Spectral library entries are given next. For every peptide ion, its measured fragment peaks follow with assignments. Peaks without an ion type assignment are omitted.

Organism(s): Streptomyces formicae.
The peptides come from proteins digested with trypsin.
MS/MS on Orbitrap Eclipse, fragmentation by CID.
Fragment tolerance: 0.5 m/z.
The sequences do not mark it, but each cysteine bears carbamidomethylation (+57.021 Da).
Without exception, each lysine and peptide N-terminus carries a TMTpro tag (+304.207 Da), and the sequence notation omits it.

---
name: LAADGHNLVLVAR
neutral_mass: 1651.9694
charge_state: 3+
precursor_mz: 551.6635
mz_values: [175.13, 246.15, 345.18, 418.26, 435.19, 458.27, 461.37, 483.25, 489.73, 492.23, 539.96, 545.77, 557.43, 558.33, 560.31, 598.32, 654.93, 670.42, 671.35, 675.39, 676.34, 732.45, 733.28, 784.56, 785.50]
intensity_values: [4, 6, 10, 5, 40, 31, 24, 21, 74, 67, 69, 100, 43, 6, 12, 19, 13, 31, 7, 49, 6, 24, 6, 44, 13]
ion: ["y1", "y2", "y3", "b1", "b6 2+", "y4", "a2 or y8 2+", "b7-H2O 2+", "y9 2+", "b7 2+", "b8-H2O 2+", "precursor-H2O 3+", "y5", "y5 iso1", "b3", "b9 2+", "b10 2+", "y6", "y6 iso1", "b4", "b4 iso1", "b5", "b5 iso1", "y7", "y7 iso1"]
Estimated probability: 0.99